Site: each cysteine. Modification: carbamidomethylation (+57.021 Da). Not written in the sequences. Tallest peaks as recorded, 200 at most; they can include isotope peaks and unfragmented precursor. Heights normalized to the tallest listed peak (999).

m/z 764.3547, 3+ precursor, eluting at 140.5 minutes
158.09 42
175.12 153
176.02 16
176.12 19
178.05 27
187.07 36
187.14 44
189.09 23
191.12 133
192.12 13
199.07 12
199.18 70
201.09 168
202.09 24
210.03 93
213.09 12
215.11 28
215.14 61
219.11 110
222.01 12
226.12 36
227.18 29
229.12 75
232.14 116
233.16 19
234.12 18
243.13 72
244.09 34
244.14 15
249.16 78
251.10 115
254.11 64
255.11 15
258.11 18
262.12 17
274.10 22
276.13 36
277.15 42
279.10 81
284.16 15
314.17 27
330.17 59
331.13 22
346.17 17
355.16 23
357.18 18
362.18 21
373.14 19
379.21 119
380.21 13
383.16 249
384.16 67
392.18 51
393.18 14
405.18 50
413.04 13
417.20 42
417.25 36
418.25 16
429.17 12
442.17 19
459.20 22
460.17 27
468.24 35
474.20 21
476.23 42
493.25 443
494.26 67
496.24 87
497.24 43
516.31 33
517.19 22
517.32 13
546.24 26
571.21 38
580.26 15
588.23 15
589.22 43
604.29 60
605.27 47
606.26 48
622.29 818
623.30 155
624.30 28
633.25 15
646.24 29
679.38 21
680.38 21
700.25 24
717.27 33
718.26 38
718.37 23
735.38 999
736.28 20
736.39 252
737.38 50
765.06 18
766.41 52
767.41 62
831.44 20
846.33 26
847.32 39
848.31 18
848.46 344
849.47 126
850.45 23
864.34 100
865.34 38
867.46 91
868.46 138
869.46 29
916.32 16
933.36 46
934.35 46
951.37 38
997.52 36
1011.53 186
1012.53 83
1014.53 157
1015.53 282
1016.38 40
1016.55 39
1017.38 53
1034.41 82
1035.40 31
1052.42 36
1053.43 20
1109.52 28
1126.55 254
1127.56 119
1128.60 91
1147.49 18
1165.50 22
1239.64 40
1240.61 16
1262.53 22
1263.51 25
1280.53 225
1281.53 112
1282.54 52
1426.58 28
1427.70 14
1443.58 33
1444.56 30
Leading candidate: FAGESNEESTLDYLLENFGR (confident, 99%)
Modifications: none; Molecular formula: C100H147N25O37; Precursor mass error: +1.4 ppm; Cleavages seen: 16 of 19; Protein match: Uncharacterized protein (LtaPh_2117000, A0A640KFB9); Species: Leishmania tarentolae; Neutral mass: 2290.042 Da
What each peak is:
158.09: y1-NH3
175.12: y1
176.12: y1 M+1
187.07: int GE
187.14: int TL-CO
189.09: int ST
191.12: a2
192.12: a2 M+1
199.18: int LL-CO
215.11: y2-NH3
215.14: int TL
219.11: b2
227.18: int LL
229.12: int LD
232.14: y2
234.12: int NF-CO
243.13: int LE
244.09: int NE
244.14: int LE M+1
249.16: int YL-CO
251.10: int DY-CO
258.11: int AGE
262.12: int NF
274.10: int GES
276.13: b3
277.15: int YL
279.10: int DY
330.17: int TLD
331.13: int ESN
357.18: int LEN
362.18: y3-NH3
379.21: y3
380.21: y3 M+1
392.18: int LDY
405.18: b4
417.20: int STLD
460.17: int ESNE
474.20: b5-H2O
476.23: y4-NH3
493.25: y4
494.26: y4 M+1
589.22: b6-NH3
604.29: y5-H2O
605.27: y5-NH3
606.26: b6
622.29: y5
623.30: y5 M+1
624.30: y5 M+2
718.26: b7-NH3
735.38: y6
736.39: y6 M+1
737.38: y6 M+2
831.44: y7-NH3
846.33: b8-H2O
847.32: b8-NH3
848.46: y7
849.47: y7 M+1
864.34: b8
865.34: b8 M+1
933.36: b9-H2O
951.37: b9
1011.53: y8
1012.53: y8 M+1
1034.41: b10-H2O
1035.40: b10-NH3
1052.42: b10
1053.43: b10 M+1
1109.52: y9-NH3
1126.55: y9
1127.56: y9 M+1
1147.49: b11-H2O
1165.50: b11
1239.64: y10
1262.53: b12-H2O
1280.53: b12
1281.53: b12 M+1
1282.54: b12 M+2
1443.58: b13

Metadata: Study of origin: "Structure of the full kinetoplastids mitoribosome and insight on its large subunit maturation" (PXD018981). Organisms in this study: Leishmania tarentolae and Trypanosoma cruzi cruzi. The peptides result from digestion with trypsin. Acquisition instrument: Q Exactive.